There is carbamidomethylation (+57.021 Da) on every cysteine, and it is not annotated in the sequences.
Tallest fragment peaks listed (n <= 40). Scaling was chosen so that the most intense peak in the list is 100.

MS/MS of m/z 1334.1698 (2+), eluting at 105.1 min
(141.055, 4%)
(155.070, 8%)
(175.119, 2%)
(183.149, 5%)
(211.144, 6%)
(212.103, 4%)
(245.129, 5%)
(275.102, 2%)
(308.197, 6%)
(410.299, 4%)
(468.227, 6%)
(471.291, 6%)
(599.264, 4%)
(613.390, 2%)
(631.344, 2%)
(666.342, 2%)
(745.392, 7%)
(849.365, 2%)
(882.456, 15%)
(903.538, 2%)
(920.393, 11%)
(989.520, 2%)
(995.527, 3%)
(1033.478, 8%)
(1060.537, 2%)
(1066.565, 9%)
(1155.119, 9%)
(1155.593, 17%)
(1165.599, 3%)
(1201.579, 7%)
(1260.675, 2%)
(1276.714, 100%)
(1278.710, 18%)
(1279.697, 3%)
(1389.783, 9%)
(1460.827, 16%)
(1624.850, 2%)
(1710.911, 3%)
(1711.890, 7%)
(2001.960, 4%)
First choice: ATGEPPLCMSYAIPIAIHNALNSAR (0.99)
Modifications: only the fixed ones; Calculated monoisotopic mass: 2666.3309 Da; Precursor error: -2.2 ppm; Explained intensity: 63%; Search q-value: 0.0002; From protein: Indole-3-acetaldehyde oxidase (LOC724933, A0A7M7IGD2)
Annotation: y1 = 175.119 | internal PL-CO = 183.149 | internal PL = 211.144 | b3-H2O = 212.103 | internal PPL = 308.197 | internal PPLC = 468.227 | internal PPLCM = 599.264 | y6 = 631.344 | b7 = 666.342 | y7 = 745.392 | y8 = 882.456 | y9 = 995.527 | y10 = 1066.565 | y21^2 = 1155.119 | y12 = 1276.714 | y13 = 1389.783 | y14 = 1460.827 | y16 = 1710.911

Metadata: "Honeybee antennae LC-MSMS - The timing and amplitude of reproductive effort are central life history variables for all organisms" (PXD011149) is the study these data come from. Species sampled: Apis mellifera. The study asks why honey bees selected for royal jelly production raise far more queens, focusing on sensory differences in nurse bees. Antennal proteomes of nurse bees from unselected Italian bees and royal jelly bees (3 colonies each) were compared by label-free quantification. Digest: trypsin. Which instrument? Q Exactive.